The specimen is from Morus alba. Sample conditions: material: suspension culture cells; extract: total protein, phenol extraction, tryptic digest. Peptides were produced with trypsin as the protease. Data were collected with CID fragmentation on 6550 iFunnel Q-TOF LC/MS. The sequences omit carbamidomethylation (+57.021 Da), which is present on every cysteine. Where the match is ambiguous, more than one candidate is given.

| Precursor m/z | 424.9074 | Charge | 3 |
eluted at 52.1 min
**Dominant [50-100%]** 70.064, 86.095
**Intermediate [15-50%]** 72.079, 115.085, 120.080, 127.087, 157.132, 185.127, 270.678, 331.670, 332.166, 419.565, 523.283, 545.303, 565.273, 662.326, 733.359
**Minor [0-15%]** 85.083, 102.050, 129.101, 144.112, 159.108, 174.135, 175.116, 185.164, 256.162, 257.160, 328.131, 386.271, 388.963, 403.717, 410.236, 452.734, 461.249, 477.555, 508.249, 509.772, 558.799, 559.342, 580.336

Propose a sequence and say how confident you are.
  IAALK(+43.01)APGFGER | 0.90

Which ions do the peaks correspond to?
ion	m/z
imm P	70.064
imm L/I	86.095
imm F	120.080
a2	157.132
y1	175.116
b2	185.127
b3	256.162
b5^2+	270.678
y6^2+	331.670
y8^2+	452.734
y4	508.249
y5	565.273
y6	662.326
y7	733.359

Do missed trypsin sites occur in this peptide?
The peptide contains none.

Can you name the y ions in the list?
y1, y4, y5, y6, y7 and y8.

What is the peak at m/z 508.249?
mz=508.249; ion=y4; description=the last 4 residues (FGER), charge 1+